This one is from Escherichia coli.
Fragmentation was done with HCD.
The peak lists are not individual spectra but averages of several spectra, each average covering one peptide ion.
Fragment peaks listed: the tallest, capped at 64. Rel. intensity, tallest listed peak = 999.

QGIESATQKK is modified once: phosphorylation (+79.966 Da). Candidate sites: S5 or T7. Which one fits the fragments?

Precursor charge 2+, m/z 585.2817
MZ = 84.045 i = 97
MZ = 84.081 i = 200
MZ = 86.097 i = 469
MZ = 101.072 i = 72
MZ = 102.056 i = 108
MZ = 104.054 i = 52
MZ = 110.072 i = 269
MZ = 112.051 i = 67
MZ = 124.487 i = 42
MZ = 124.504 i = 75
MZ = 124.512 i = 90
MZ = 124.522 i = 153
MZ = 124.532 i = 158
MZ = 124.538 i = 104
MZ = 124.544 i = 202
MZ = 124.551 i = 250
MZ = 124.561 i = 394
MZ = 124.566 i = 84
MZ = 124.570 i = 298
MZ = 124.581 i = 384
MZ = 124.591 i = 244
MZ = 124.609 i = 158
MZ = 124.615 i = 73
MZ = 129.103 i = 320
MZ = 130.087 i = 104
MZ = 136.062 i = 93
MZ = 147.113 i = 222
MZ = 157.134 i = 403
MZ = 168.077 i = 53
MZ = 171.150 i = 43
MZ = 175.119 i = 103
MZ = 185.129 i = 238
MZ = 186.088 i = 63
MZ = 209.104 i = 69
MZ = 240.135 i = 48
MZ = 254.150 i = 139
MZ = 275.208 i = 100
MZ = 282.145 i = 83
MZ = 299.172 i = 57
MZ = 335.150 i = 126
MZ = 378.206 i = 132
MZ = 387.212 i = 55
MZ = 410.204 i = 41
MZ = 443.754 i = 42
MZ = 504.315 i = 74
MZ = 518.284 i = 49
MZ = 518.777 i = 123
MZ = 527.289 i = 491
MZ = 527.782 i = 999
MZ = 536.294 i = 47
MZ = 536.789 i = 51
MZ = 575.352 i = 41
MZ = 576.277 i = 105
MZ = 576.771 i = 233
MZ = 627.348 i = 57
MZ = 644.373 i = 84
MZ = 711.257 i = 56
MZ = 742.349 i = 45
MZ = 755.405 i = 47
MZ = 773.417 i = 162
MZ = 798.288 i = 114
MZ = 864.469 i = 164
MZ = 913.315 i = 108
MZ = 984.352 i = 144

The modification lies on S5, hence QGIES[Phospho]ATQKK. S5 accounts for y4 at 504.315 and y5 at 575.352, which T7 cannot do.

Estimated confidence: 0.99
Peak assignments:
86.097 → imm(L/I)
129.103 → y1-18
576.771 → p-17(2+)
147.113 → y1
84.081 → imm(K-17)
773.417 → y7-98
102.056 → imm(E)
576.277 → p-18(2+)
130.087 → y1-17
275.208 → y2
84.045 → imm(E-18)
644.373 → y6-98
282.145 → b3-17
504.315 → y4
101.072 → a1
186.088 → b2
299.172 → b3
387.212 → y7-98(2+)
168.077 → b2-18
536.789 → p-98(2+) isotope
536.294 → p-98(2+)
742.349 → y6
443.754 → y8-98(2+)
575.352 → y5
410.204 → b4-18